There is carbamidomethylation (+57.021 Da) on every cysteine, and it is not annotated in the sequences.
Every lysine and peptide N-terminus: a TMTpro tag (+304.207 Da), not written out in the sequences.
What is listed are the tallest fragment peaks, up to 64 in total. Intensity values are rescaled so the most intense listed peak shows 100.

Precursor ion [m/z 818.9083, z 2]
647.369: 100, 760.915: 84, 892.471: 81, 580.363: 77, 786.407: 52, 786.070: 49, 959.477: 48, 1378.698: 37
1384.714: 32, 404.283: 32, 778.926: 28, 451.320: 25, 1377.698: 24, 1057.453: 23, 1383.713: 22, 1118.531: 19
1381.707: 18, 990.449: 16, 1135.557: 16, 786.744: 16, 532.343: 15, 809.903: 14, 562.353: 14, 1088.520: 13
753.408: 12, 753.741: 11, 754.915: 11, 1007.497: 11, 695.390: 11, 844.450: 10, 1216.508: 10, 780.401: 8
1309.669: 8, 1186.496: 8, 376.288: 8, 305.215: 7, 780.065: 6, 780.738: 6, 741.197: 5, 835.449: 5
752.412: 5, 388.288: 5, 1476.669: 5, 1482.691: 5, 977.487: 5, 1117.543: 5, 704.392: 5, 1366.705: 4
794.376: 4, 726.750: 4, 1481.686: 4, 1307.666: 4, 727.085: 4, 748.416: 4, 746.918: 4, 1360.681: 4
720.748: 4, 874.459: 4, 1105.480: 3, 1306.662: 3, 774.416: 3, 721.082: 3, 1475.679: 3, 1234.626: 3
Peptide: VQDGS(ph)ADEK (confidence 99%)
Mass error: +1.1 ppm
Matched intensity: 51%
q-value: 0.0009
Species: Plasmodium falciparum
Precursor neutral mass: 1635.802 Da
Fragment assignments:
647.369	b3
892.471	y6-98
580.363	y2
959.477	b7-98
404.283	b1
451.320	y1
1057.453	b7
990.449	y6
1135.557	y8-98
532.343	b2
809.903	p-18^2
562.353	y2-18
1088.520	b8-98
1007.497	y7-98
695.390	y3
844.450	b6-98
1216.508	y8-17
1186.496	b8
376.288	a1
305.215	tag ion
835.449	y5-98
704.392	b4
748.416	y4-18
1105.480	y7

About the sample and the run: Organism of origin: Plasmodium falciparum 3D7. Experimental condition: strain: 3D7; material: schizonts; treatment: compound 2 for 2 h then washout for 15 min; extract: phosphopeptides (SMOAC TiO2 and Fe-NTA), high pH reversed-phase fraction; tmt mix: PKG-GFP control, pkg T695A and pkg T695E lines (rapamycin treated), 3 biological x 2 technical replicates; fraction: 4. The protease here was trypsin. Spectra were acquired by CID fragmentation; the instrument was Orbitrap Eclipse.